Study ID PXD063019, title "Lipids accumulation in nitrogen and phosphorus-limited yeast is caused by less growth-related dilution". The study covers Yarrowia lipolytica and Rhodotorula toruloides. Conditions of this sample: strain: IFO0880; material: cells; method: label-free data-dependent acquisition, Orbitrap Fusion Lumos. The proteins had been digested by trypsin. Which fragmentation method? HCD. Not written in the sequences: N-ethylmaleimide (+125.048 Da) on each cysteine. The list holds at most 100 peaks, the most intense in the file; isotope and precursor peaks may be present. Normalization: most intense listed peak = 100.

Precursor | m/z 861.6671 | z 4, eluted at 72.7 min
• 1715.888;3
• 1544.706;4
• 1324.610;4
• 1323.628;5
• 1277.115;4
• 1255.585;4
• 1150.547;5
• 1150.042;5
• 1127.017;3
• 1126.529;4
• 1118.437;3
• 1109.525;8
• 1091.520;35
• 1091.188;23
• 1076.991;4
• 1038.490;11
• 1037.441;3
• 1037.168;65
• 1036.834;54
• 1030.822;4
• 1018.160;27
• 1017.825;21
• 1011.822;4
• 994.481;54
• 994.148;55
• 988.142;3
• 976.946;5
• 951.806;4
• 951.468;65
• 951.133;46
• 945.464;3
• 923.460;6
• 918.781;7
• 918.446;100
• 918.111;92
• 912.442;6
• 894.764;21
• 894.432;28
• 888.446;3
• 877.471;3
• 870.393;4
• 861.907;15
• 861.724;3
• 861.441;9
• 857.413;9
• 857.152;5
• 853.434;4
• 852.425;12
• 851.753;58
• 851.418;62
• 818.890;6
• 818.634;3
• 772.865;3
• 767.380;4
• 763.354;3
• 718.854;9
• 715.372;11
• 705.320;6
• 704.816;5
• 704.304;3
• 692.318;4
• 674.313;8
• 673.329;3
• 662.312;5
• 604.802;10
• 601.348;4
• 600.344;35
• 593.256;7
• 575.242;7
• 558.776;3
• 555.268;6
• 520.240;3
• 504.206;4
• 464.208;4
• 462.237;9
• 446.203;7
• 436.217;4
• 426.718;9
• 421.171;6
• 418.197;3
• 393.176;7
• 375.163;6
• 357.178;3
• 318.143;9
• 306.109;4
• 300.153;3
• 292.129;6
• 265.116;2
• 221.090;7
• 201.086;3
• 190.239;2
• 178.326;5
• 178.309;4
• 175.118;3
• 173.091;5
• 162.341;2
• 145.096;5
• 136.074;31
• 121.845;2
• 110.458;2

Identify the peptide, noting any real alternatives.
1) ATYGAEVAEPRPPFAFSTDIDVADAHDPAVSAR | 99%

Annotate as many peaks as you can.
ion	m/z
y26+++ isotope	918.446
y26+++	918.111
y27+++ isotope	951.468
y30+++ isotope	1037.168
y24+++	851.418
y24+++ isotope	851.753
y28+++	994.148
y28+++ isotope	994.481
y30+++	1036.834
y27+++	951.133
y6	600.344
y31+++ isotope	1091.520
imm Y	136.074
y25+++	894.432
y29+++ isotope	1018.160
y31+++	1091.188
y25+++ isotope	894.764
y29+++	1017.825
y7	715.372
y10	1038.490
y12++	604.802
y9++	462.237
b3-H2O	318.143
y14++	718.854
precursor-NH3++++	857.413
y8++	426.718
y11	1109.525
b7-H2O	674.313
y26+++ 2nd isotope	918.781
b6-H2O	575.242
b4	393.176
int YG	221.090
b6	593.256
b5-H2O	446.203
int YGA	292.129
y11++	555.268
int YGAE	421.171
b4-H2O	375.163
y9	923.460
b2	173.091
precursor-H2O++++	857.152
y22++	1150.042
y13	1323.628
y13++	662.312
y22++ isotope	1150.547
a2	145.096
y6 isotope	601.348
b5	464.208
a5	436.217
b7	692.318
y27+++ 2nd isotope	951.806
y1	175.118
int GAEV	357.178
b8	763.354
int AEV	300.153
int AE	201.086
int TY	265.116